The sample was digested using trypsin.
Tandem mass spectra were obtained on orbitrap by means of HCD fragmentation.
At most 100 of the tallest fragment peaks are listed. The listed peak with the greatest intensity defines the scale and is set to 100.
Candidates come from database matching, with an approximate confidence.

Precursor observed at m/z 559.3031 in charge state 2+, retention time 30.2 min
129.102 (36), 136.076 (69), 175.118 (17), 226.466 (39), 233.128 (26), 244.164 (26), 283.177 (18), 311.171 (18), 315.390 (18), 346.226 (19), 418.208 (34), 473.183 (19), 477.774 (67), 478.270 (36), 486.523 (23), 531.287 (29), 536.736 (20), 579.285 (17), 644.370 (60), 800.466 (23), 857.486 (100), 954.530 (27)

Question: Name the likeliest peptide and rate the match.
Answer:
  YPGGVLIAGDR, firm, 99%

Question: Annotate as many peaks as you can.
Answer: y1 175.118; y4 418.208; y5 531.287; y6 644.370; y8 800.466; y9 857.486; y10 954.530; y10++ 477.774; a2 233.128; internal PGGV 311.171; Imm-Y 136.076